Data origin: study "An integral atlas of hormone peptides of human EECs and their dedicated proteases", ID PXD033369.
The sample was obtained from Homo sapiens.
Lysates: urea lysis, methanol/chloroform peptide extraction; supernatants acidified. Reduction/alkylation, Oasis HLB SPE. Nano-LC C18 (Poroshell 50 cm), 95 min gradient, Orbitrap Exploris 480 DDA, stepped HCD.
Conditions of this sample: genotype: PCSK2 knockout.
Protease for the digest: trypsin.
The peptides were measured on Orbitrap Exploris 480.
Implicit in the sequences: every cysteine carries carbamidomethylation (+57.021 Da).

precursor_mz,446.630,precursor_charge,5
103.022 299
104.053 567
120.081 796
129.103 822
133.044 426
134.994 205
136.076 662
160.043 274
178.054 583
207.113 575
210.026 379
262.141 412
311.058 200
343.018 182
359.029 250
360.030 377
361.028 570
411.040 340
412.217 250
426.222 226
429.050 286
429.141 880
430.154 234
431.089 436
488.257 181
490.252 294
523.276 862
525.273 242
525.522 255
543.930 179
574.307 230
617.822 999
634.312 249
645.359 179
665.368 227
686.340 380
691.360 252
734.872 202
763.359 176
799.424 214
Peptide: MKVELCSFSGYKIYPGHGR
ID confidence: very high, 99%
Other contenders: n/a
Elemental formula: C100H153N27O27S2
Calculated mass: 2228.0871 Da
Share of listed intensity explained: 45%
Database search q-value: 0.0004
Protein match: Large ribosomal subunit protein eL24 (RPL24, P83731)
Position in protein: 1-19
Organism: Homo sapiens
Order not shown by the fragments: M1-E4, L5-C6, G10-K12, G16-R19
Peak labels: 104.053 -> immonium M, 120.081 -> immonium F, 133.044 -> immonium C(cam), 136.076 -> immonium Y, 262.141 -> y5++, 412.217 -> y11+++, 426.222 -> y4, 488.257 -> b4, 490.252 -> y13+++, 523.276 -> y5, 574.307 -> y10++, 617.822 -> y11++, 686.340 -> y6, 691.360 -> y12++, 734.872 -> y13++, 799.424 -> y7